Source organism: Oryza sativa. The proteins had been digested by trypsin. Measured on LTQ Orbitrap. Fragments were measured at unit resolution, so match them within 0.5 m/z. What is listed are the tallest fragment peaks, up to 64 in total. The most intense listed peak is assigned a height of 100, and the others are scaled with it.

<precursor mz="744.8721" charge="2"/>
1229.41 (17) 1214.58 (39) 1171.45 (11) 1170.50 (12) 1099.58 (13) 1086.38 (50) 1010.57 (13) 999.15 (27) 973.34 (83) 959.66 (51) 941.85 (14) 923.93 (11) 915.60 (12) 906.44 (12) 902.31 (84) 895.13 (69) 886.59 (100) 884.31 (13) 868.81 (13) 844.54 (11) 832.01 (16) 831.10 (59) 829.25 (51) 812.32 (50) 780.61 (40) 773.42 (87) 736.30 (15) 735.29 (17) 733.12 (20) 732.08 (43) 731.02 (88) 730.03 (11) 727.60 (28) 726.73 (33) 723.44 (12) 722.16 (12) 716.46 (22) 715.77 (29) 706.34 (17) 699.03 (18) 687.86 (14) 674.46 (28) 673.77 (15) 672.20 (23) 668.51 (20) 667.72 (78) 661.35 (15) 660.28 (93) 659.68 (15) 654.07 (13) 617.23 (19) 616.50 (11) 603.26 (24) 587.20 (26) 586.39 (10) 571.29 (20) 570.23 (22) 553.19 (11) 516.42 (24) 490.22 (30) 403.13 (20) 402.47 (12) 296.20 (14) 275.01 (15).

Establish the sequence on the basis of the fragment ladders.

Precursor (2+) at m/z 744.8721: neutral mass 1487.730 Da.

y-ion ladder, read starting at the C-terminus, from H2O plus a proton (19.018):
y? 490.22: +471.20 = a stretch of undetermined residues
y? 603.26: +113.04 = L/I
y? 660.28: +57.02 = G
y? 773.42: +113.14 = L/I
y? 902.31: +128.89 = E
y? 973.34: +71.03 = A
y? 1086.38: +113.04 = L/I
y? 1214.58: +128.20 = K/Q
From the last y ion up to MH+: 274.16 = a gap (could be C(+57.02) + N, or H + H, in either order)

The b ladder begins at 1.007 (a proton) and is read from the N-terminus:
b2 275.01: +274.00 = a gap (could be C(+57.02) + N, or H + H, in either order)
b3 403.13: +128.12 = K/Q
b5 587.20: +184.07 = a gap (could be A + L/I, or P + S, in either order)
b7 829.25: +242.05 = a gap (could be E + L/I, or K/Q + N, in either order)
b? 1229.41: +400.16 = a stretch of undetermined residues
From the end of the b ladder to the whole peptide (MH+, less water): 241.32 = a gap (could be K/Q + L/I, in either order)

The complement of y 490.22 lies 229.89 from b 1229.41: a gap (could be D + D, or E + T, or M + V, in either order)

The steps fix {274.00}(K/Q)LAELGL{229.89}{241.32}, where a mass stands for residues that they leave open. Any L could be I.

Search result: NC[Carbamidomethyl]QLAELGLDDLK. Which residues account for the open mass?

The gap of 274.00 is NC[Carbamidomethyl], calculated 274.074.
The gap of 229.89 is DD, calculated 230.054.
The gap of 241.32 is LK, calculated 241.179.
The peptide's calculated mass is 1487.729 Da.

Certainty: firm
Fragment ions: y4+ 490.22, y5+ 603.26, y6+ 660.28, y7+ 773.42, y8+ 902.31, y9+ 973.34, y10+ 1086.38, y11+ 1214.58, y12++ 687.86, b2+ 275.01, b3+ 403.13, b5+ 587.20, b7+ 829.25, b11+ 1229.41, b5-NH3+ 570.23, y6+ iso1 661.35